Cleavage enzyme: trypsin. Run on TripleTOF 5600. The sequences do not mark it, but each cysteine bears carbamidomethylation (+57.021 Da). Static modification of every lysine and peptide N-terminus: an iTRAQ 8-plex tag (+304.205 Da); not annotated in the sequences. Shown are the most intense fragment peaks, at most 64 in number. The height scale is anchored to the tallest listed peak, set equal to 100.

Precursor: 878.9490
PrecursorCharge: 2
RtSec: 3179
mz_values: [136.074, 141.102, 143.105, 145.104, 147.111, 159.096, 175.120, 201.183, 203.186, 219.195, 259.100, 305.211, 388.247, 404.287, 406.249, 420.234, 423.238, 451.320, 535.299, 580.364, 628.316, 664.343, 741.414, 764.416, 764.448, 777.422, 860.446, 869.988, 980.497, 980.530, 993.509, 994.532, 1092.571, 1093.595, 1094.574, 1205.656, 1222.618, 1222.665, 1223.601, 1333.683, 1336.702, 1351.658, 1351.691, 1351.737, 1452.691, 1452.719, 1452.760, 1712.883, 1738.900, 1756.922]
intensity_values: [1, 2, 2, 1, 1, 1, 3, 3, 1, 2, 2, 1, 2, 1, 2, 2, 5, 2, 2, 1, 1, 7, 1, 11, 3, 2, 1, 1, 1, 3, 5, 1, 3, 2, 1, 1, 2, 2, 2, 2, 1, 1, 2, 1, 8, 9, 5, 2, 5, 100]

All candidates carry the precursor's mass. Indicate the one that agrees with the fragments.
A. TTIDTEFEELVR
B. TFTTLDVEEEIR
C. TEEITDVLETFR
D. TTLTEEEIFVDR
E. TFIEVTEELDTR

Choice C (TEEITDVLETFR).

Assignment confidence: secure
Fragment annotation:
175.12	y1
305.21	cleaved tag
406.25	b1
423.24	y3
535.30	b2
664.34	b3
764.42	y6
777.42	b4
860.45	b5-H2O
869.99	parent-H2O++
980.50	y8
993.51	b6
1092.57	b7
1093.60	y9
1205.66	b8
1222.62	y10
1223.60	y10 iso1
1333.68	y11-H2O
1351.66	y11
1756.92	parent